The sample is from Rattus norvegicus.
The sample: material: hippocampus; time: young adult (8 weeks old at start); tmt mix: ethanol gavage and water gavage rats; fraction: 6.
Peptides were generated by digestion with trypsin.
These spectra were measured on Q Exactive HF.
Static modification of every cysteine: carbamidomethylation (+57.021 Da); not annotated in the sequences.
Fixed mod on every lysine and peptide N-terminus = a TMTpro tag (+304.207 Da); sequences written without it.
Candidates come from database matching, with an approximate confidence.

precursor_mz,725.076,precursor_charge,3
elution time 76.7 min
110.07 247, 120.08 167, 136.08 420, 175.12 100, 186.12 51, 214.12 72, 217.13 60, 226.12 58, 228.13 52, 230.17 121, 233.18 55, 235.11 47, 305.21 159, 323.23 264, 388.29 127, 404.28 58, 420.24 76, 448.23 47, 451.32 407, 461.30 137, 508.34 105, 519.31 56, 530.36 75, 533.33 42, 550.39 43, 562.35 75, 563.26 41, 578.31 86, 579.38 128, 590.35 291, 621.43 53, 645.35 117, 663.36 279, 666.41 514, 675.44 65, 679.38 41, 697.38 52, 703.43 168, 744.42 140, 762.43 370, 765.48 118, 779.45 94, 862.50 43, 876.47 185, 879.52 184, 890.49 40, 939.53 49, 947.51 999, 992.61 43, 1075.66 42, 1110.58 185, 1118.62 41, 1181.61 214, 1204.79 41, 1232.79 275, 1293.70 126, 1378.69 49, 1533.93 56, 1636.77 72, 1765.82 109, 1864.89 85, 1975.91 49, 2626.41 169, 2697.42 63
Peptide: VDGSVNAYAINVSQK
Match confidence: 99%
Modifications: only the fixed ones
Molecular formula: C83[13C]14H159N21[15N]4O30
Theoretical neutral mass: 2172.2036 Da
Intensity explained: 56%
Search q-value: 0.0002
From protein: U4/U6.U5 small nuclear ribonucleoprotein 27 kDa protein (Snrnp27, A6IAY9)
Location: 120-134
Taxon: Rattus norvegicus
Peak identities: 947.51 [b_7], 666.41 [y_3], 136.08 [immonium Y], 451.32 [y_1], 762.43 [b_5], 663.36 [b_4], 1181.61 [b_9], 876.47 [b_6], 1110.58 [b_8], 879.52 [y_5], 305.21 [intact tag], 744.42 [b_5-H2O], 579.38 [y_2], 765.48 [y_4], 645.35 [b_4-H2O], 562.35 [y_2-NH3], 214.12 [VN internal], 404.28 [b_1], 519.31 [b_2], 228.13 [IN internal], 186.12 [VN-CO internal], 235.11 [AY internal], 862.50 [y_5-NH3], 992.61 [y_6]